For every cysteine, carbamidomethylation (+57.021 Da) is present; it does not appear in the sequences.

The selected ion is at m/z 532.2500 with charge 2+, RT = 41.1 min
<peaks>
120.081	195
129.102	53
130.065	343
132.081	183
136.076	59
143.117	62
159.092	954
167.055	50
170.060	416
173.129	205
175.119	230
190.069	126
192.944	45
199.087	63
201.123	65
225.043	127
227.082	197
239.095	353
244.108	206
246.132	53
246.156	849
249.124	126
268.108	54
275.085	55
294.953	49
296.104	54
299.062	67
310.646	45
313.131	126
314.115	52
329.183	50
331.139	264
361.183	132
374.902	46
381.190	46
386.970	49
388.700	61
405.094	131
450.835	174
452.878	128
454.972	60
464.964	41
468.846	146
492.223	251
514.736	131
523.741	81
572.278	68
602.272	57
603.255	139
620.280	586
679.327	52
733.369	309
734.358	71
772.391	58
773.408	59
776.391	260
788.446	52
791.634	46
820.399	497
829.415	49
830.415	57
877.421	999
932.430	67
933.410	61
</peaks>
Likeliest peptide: WGSIQMDAR (99%)
Mods: none | Formula: C45H70N14O14S | Error: -5.8 ppm | Source protein: Protein ECT2 (ECT2, Q9H8V3) | Protein positions: 338-346 | Organism: Homo sapiens
Peak annotations:
877.421	y8+
159.092	imm. W
246.156	y2+
620.280	y5+
820.399	y7+
733.369	y6+
331.139	b3+
492.223	y4+
175.119	y1+
244.108	b2+
173.129	int. SI-CO
603.255	y5-NH3+
361.183	y3+
313.131	b3-H2O+
523.741	prec-NH3++
572.278	b5+
201.123	int. SI
602.272	y5-H2O+
329.183	int. SIQ
310.646	y5++

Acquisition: Sampled organism(s): Homo sapiens. Peptide fragmentation: HCD.